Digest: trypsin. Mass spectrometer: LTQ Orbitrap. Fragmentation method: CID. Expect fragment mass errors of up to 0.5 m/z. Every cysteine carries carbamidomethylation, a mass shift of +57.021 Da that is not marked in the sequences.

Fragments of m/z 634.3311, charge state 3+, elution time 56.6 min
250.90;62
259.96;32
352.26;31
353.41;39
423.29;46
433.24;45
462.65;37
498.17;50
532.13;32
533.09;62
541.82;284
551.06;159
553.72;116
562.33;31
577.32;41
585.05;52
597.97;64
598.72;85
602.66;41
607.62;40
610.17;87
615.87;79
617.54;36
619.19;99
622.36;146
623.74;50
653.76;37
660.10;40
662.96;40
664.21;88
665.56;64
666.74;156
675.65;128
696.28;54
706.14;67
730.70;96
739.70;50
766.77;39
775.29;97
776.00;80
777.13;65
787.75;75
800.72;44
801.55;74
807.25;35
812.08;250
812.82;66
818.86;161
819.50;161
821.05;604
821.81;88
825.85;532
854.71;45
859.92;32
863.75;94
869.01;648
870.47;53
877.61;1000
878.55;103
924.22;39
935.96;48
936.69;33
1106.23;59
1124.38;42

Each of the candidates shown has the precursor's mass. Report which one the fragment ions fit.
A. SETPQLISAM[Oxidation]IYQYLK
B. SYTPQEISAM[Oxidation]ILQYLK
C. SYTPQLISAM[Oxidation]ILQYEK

B fits best.

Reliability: 99%
Interpreted peaks: 259.96 -> y2 | 423.29 -> y3 | 551.06 -> y4 | 664.21 -> y5 | 498.17 -> y8++ | 541.82 -> y9++ | 598.72 -> y10++ | 662.96 -> y11++ | 775.29 -> y13++ | 825.85 -> y14++ | 250.90 -> b2 | 706.14 -> b6 | 1124.38 -> b10 | 619.19 -> b11++ | 675.65 -> b12++ | 739.70 -> b13++ | 821.05 -> b14++ | 877.61 -> b15++ | 553.72 -> b10-H2O++ | 610.17 -> b11-H2O++ | 666.74 -> b12-H2O++ | 730.70 -> b13-H2O++ | 869.01 -> b15-H2O++